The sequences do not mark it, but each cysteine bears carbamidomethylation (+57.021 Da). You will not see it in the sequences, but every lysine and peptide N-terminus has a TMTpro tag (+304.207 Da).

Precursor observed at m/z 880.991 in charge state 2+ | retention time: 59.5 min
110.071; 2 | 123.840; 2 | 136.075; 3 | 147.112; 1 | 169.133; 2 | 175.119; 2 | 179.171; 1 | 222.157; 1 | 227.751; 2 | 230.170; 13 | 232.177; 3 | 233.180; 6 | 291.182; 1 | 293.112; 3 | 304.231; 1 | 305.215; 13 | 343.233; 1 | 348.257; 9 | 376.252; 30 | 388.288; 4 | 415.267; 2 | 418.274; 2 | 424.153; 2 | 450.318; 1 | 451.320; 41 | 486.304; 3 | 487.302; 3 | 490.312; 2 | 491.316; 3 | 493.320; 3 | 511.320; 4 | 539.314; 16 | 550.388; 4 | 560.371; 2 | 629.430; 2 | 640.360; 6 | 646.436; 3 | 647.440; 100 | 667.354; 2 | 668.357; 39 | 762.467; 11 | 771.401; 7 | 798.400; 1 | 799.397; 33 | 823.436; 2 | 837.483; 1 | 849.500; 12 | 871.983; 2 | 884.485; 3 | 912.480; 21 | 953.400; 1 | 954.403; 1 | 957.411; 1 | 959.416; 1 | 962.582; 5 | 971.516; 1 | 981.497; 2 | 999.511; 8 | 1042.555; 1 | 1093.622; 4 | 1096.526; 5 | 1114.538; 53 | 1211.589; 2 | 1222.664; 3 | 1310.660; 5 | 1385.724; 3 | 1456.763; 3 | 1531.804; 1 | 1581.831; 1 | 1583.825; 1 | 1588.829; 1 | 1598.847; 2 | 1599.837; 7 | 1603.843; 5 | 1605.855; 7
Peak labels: y1 451.320, y2 550.388, y3 647.440, y4 762.467, y5 849.500, y6 962.582, y7 1093.622, y8 1222.664, y9 1385.724, b1 376.252, b2 539.314, b3 668.357, b4 799.397, b5 912.480, b6 999.511, b7 1114.538, b8 1211.589, b9 1310.660, y3-H2O 629.430, b6-H2O 981.497, b7-H2O 1096.526, a1 348.257, a2 511.320, a3 640.360, a4 771.401, a5 884.485, a6 971.516, p-H2O++ 871.983, internal-YE 293.112, internal-YEM 424.153, imm(Y) 136.075, tag ion 305.215
Assignment: AYEMLSDPVK
Certainty: 0.99
Elemental formula: C67[13C]14H131N13[15N]4O23S
Calculated mass: 1759.9676 Da
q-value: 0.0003
Protein match: DnaJ homolog subfamily C member 2 (DNAJC2, Q99543)
Precursor neutral mass: 1759.967 Da
Order not fixed by the main ion series: none

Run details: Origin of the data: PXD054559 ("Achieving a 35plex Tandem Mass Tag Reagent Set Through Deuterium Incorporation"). The sample material stems from Homo sapiens. Experimental condition: material: cells. Proteins were proteolysed with trypsin. Ions fragmented via HCD.